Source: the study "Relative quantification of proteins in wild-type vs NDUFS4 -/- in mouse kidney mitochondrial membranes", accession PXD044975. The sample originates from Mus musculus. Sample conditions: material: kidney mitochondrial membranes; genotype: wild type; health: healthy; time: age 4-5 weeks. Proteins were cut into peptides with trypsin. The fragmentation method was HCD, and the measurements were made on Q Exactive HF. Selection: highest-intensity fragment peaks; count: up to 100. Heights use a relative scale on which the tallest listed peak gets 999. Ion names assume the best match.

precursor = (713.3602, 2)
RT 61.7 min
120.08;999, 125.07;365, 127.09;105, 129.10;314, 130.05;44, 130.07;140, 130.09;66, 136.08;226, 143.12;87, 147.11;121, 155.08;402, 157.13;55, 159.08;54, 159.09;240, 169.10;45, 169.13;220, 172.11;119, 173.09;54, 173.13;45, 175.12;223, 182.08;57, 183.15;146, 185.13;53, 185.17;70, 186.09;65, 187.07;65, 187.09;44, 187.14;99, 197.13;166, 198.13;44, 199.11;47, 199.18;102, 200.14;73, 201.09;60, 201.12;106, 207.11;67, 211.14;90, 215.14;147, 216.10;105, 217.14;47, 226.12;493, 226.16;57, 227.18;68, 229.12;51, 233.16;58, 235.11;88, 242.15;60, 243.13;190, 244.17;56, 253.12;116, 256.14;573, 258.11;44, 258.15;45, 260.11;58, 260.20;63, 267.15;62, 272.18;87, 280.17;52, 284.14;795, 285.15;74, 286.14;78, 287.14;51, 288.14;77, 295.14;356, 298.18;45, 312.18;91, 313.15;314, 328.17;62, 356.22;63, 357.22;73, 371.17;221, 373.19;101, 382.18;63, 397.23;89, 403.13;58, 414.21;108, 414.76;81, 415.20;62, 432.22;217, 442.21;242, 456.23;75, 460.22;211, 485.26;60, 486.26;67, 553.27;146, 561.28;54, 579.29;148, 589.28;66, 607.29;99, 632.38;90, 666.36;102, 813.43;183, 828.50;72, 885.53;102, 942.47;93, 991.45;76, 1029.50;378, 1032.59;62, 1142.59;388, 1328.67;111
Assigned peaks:
120.08 → imm(F)
284.14 → b2
256.14 → a2
1142.59 → y9
1029.50 → y8
159.09 → imm(W)
136.08 → imm(Y)
175.12 → y1
813.43 → y6
553.27 → y4
1328.67 → y10
666.36 → y5
942.47 → y7
397.23 → b3
Ranked matches:
1. PWLSEFLSQYR (confidence 0.99)
PTMs: none
Calculated monoisotopic mass: 1424.7089 Da
Matched intensity: 33%
Bond coverage: 8 of 10
Protein: Peroxisomal bifunctional enzyme (Ehhadh, Q9DBM2)
Termini: one end was not made by the enzyme
Residues the ladder does not order: S8-Y10